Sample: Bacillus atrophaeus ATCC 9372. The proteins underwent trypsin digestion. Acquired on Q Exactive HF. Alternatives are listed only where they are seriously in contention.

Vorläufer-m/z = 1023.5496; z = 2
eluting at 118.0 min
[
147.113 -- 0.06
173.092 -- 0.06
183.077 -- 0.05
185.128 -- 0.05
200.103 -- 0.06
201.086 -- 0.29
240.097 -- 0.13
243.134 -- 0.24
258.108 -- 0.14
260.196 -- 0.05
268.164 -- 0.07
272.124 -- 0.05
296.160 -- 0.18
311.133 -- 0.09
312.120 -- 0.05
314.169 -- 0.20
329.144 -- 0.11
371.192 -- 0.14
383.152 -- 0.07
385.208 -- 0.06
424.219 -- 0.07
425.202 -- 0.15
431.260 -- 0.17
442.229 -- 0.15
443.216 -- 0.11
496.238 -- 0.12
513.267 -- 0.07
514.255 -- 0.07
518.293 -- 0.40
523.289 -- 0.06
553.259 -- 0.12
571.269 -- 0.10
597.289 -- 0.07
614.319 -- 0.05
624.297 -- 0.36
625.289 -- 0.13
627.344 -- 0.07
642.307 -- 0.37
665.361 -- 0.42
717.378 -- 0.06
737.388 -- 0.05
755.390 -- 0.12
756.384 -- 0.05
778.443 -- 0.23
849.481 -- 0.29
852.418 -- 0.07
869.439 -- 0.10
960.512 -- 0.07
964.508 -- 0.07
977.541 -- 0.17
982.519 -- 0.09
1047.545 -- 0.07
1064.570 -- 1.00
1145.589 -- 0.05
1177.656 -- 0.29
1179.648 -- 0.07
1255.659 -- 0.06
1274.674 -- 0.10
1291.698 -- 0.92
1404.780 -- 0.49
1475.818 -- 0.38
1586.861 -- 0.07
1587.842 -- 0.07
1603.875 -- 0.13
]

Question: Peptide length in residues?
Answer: Length: 19 residues.

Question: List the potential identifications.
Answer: EALEQAINISQALFSGNIK [99%]

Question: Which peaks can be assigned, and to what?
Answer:
- 147.113: y1
- 173.092: a2
- 183.077: b2-H2O
- 185.128: internal AL
- 200.103: internal QA
- 201.086: b2
- 240.097: internal EQ-H2O
- 243.134: internal LE
- 258.108: internal EQ
- 260.196: y2
- 296.160: b3-H2O
- 311.133: internal EQA-H2O
- 314.169: b3
- 329.144: internal EQA
- 371.192: internal LEQ
- 425.202: b4-H2O
- 431.260: y4
- 442.229: internal ALEQ
- 443.216: b4
- 518.293: y5
- 553.259: b5-H2O
- 571.269: b5
- 624.297: b6-H2O
- 642.307: b6
- 665.361: y6
- 737.388: b7-H2O
- 755.390: b7
- 778.443: y7
- 849.481: y8
- 869.439: b8
- 960.512: y9-NH3
- 964.508: b9-H2O
- 977.541: y9
- 982.519: b9
- 1047.545: y10-NH3
- 1064.570: y10
- 1177.656: y11
- 1274.674: y12-NH3
- 1291.698: y12
- 1404.780: y13
- 1475.818: y14
- 1586.861: y15-NH3
- 1603.875: y15

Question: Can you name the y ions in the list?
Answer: y1, y2, y4, y5, y6, y7, y8, y9, y10, y11, y12, y13, y14 and y15.